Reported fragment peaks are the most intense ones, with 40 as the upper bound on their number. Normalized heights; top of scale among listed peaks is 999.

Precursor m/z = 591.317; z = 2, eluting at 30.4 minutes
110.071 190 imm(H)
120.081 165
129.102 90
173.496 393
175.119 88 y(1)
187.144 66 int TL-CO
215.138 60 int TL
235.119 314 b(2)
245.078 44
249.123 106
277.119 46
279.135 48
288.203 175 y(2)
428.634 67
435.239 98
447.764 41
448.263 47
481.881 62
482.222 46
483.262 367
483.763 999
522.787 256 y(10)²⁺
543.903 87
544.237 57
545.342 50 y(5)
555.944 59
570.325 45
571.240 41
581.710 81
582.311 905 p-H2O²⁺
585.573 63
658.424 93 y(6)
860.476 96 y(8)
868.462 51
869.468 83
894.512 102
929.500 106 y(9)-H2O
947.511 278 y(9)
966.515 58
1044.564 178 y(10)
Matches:
  HPSSDLGVTLR | confident
Theoretical neutral mass: 1180.6200 Da
Share of listed intensity explained: 46%
Bonds covered: 7 of 10
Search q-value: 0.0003

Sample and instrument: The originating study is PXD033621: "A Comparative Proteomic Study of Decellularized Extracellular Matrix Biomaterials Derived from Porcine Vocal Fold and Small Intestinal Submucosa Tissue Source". Organism: Sus scrofa. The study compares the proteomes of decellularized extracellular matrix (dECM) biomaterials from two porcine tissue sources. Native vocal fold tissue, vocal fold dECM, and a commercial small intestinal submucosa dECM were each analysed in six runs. Digestion of the proteins employed trypsin. Mass spectrometer: Orbitrap Fusion.